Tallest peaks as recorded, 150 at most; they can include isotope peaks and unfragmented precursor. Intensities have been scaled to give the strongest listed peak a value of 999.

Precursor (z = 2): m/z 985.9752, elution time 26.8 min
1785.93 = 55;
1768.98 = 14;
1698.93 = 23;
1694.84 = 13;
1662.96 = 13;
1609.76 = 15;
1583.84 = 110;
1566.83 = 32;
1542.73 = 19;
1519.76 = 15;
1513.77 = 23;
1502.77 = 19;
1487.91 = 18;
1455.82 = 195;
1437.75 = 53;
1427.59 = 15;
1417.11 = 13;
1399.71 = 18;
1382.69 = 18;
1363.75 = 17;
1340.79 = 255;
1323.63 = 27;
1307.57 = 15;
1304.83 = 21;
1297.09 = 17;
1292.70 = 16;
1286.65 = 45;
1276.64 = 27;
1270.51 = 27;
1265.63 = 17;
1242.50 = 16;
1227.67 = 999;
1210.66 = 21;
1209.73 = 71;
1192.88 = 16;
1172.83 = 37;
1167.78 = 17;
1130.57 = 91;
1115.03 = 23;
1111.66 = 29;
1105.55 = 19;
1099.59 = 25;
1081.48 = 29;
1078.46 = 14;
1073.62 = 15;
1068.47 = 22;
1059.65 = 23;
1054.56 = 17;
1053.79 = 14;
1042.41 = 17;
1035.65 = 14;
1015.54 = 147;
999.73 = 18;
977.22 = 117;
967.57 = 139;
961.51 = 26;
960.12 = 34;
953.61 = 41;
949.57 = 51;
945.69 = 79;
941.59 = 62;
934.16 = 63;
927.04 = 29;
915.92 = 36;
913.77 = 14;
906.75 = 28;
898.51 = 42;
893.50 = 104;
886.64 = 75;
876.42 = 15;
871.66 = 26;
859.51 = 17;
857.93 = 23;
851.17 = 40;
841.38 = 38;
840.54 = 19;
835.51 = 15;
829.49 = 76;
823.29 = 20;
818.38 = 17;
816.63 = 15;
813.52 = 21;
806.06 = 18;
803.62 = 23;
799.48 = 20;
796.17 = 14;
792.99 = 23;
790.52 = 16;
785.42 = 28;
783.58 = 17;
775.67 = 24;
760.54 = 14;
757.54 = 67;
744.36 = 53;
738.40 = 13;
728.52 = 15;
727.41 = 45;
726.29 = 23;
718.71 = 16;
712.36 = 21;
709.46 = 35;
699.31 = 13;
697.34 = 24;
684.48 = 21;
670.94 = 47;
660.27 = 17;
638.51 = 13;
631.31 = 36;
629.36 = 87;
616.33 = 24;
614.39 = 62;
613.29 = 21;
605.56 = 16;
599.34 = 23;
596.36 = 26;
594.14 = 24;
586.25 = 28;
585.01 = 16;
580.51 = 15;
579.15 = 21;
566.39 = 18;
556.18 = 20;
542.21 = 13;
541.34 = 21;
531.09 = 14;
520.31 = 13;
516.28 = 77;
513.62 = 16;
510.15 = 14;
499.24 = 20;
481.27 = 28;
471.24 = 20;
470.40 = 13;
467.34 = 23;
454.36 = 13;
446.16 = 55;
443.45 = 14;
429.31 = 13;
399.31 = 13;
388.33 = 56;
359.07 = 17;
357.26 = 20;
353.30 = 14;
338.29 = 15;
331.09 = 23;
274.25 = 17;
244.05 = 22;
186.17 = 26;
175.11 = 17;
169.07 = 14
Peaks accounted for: 186.17 -> b2, 388.33 -> y4, 613.29 -> b6-18, 629.36 -> y6, 631.31 -> b6, 670.94 -> y12(2+), 726.29 -> b7-18, 727.41 -> b7-17, 728.52 -> b7-17 isotope, 744.36 -> b7, 757.54 -> y7, 813.52 -> a8, 841.38 -> b8, 886.64 -> y8, 893.50 -> y16(2+), 977.22 -> p-18(2+), 1015.54 -> y9, 1068.47 -> b10-17, 1130.57 -> y10, 1209.73 -> y11-18, 1227.67 -> y11, 1340.79 -> y12, 1455.82 -> y13, 1583.84 -> b14, 1698.93 -> y15, 1785.93 -> y16
ID: GQSNEDLPDEEKLQGRGV
Estimated confidence: 99%
PTMs: none; Chemical formula: C80H131N25O33; Calculated monoisotopic mass: 1969.9341 Da; Error: +0.9 ppm; Explained intensity: 48%; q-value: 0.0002; Order not fixed by the main ion series: G1-Q2, N4-E5, L13-Q14, G15-V18

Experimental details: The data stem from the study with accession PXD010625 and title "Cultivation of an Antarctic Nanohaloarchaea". Sample conditions: run type: fraction series; organism: Candidatus Nanohaloarchaeum antarcticus with Halorubrum lacusprofundi (enrichment co-culture); material: cells (whole cell protein extract); extract: SDS-PAGE gel slice, in-gel trypsin digest; fraction: gel slice below 52 kDa. The peptides result from digestion with trypsin. The peptides were measured on Orbitrap Fusion Lumos. Fragment m/z values are accurate only to about 0.5.